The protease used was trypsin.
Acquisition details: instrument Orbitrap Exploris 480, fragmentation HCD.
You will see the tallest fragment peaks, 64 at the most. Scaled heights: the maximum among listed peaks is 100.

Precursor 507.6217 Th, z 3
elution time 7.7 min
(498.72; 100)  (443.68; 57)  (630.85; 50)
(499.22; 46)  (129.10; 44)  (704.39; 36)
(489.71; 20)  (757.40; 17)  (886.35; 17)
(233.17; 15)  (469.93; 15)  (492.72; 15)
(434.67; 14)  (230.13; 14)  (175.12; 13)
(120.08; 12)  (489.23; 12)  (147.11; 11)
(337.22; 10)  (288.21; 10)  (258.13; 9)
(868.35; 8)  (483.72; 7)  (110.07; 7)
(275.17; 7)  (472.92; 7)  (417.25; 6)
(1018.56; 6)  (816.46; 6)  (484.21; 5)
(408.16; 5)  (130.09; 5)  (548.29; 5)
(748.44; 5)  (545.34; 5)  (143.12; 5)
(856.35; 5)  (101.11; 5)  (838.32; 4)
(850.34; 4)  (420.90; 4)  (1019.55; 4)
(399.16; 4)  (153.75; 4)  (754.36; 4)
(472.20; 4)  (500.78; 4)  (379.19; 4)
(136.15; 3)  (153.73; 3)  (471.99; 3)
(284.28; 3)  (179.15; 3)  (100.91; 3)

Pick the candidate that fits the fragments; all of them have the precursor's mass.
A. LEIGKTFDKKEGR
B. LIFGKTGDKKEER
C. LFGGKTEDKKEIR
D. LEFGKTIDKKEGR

C, LFGGKTEDKKEIR. Matching the b and y ions to the spectrum gives 2 for A, 2 for B, 8 for C and 2 for D.

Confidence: 99%
Explained peaks:
| m/z | ion |
|---|---|
| 101.11 | immonium K |
| 120.08 | immonium F |
| 175.12 | y1 |
| 233.17 | a2 |
| 288.21 | y2 |
| 337.22 | y5 2+ |
| 417.25 | y3 |
| 420.90 | y11 3+ |
| 469.93 | y12 3+ |
| 500.78 | y8-H2O 2+ |
| 545.34 | y4 |
| 630.85 | y11 2+ |
| 704.39 | y12 2+ |
| 1018.56 | y8 |